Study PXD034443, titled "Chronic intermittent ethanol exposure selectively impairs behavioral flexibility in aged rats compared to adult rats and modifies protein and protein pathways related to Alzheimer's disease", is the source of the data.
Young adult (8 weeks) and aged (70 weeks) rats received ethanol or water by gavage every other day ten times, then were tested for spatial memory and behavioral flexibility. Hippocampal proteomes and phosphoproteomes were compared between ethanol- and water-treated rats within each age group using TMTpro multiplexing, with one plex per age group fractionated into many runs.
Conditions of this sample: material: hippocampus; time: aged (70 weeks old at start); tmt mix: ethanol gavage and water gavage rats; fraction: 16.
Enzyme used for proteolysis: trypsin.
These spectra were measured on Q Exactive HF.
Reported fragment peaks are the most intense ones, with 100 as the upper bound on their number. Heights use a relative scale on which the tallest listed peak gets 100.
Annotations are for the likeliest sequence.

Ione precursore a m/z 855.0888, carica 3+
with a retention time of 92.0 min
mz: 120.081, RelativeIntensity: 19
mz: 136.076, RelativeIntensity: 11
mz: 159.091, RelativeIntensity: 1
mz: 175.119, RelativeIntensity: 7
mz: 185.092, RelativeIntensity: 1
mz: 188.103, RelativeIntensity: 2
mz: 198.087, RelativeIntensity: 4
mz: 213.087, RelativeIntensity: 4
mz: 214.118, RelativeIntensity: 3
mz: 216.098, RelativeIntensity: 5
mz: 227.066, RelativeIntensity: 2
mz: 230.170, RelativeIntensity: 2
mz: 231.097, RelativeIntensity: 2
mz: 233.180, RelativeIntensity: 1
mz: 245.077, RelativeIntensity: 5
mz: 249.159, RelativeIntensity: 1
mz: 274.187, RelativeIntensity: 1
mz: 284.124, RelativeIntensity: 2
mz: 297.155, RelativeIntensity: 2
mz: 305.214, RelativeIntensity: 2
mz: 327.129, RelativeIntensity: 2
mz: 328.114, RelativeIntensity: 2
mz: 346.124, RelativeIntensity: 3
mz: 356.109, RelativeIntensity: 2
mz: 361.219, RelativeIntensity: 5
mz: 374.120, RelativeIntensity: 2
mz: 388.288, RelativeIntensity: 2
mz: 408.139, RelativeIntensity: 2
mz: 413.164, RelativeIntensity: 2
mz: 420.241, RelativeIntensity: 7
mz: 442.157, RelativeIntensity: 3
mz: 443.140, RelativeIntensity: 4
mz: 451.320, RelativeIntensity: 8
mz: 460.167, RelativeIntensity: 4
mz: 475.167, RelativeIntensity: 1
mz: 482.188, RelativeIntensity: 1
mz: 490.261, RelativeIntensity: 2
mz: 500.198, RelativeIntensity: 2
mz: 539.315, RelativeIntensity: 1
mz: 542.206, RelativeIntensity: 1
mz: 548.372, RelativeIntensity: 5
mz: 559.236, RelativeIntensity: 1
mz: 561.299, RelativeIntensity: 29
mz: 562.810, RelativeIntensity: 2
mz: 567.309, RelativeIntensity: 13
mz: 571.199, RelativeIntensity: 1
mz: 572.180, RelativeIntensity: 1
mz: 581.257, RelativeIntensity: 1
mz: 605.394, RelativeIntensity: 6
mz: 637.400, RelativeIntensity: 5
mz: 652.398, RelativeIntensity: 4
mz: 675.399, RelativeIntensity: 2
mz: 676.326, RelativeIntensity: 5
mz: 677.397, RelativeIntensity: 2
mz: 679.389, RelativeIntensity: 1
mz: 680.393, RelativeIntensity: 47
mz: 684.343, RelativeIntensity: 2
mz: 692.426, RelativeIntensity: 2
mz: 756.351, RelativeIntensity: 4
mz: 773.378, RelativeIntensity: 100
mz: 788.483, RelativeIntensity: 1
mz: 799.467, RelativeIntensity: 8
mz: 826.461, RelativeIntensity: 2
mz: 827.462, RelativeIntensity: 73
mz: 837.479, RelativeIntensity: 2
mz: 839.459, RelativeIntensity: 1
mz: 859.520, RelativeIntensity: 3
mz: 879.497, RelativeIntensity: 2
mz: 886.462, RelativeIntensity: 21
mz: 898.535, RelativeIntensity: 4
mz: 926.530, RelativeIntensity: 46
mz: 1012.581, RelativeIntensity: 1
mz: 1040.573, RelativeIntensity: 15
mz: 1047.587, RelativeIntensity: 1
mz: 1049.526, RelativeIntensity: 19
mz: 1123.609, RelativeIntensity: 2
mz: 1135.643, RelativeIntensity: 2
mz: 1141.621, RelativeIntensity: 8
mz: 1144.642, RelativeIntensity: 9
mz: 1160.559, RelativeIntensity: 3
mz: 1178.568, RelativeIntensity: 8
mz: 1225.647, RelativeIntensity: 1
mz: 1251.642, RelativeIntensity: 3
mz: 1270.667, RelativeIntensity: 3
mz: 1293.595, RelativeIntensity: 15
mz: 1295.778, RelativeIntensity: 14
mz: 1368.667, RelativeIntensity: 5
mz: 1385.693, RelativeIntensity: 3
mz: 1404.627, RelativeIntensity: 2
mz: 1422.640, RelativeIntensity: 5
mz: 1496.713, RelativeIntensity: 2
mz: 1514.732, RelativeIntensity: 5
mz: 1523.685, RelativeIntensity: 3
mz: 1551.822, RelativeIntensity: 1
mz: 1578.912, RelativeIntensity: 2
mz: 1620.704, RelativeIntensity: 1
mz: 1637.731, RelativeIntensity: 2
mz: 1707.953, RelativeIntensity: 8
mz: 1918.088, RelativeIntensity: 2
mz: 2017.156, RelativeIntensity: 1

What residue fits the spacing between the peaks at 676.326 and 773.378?
The step is 97.052; proline (P) has residue mass 97.053 and matches it.

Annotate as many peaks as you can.
120.081 imm(F) | 136.076 imm(Y) | 175.119 y1 | 185.092 PD-CO internal | 188.103 NT-CO internal | 198.087 NT-H2O internal | 213.087 PD internal | 214.118 VN internal | 216.098 NT internal | 227.066 ED-H2O internal | 231.097 TE internal | 245.077 ED internal | 274.187 y2 | 284.124 PDA internal | 305.214 intact tag | 328.114 TED-H2O internal | 346.124 TED internal | 356.109 EDE-H2O internal | 361.219 y3 | 374.120 EDE internal | 408.139 DEY internal | 413.164 PDAE internal | 420.241 b1 | 460.167 NTED internal | 475.167 TEDE internal | 490.261 y4 | 500.198 PDAES internal | 539.315 a2 | 561.299 y5 | 567.309 b2 | 652.398 a3 | 676.326 y6 | 680.393 b3 | 756.351 y7-NH3 | 773.378 y7 | 799.467 a4 | 827.462 b4 | 886.462 y8 | 898.535 a5 | 926.530 b5 | 1012.581 a6 | 1040.573 b6 | 1049.526 y9 | 1123.609 b7-H2O | 1141.621 b7 | 1160.559 y10-H2O | 1178.568 y10 | 1270.667 b8 | 1293.595 y11 | 1368.667 b9-NH3 | 1385.693 b9 | 1404.627 y12-H2O | 1422.640 y12 | 1496.713 b10-H2O | 1514.732 b10 | 1523.685 y13 | 1620.704 y14-NH3 | 1637.731 y14

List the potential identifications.
[TMTpro]-DFLFVNTEDEYIPDAESVR
ID confidence: 99%
Next best: nothing close

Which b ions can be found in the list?
b1, b2, b3, b4, b5, b6, b7, b8, b9 and b10.

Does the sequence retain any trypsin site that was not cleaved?
Missed sites: 0.

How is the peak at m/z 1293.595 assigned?
The peak at m/z 1293.595 belongs to y11, i.e. the last 11 residues (DEYIPDAESVR), charge 1+.

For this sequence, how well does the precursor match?
Compared with the calculated m/z (855.0890), the error amounts to -0.2 ppm.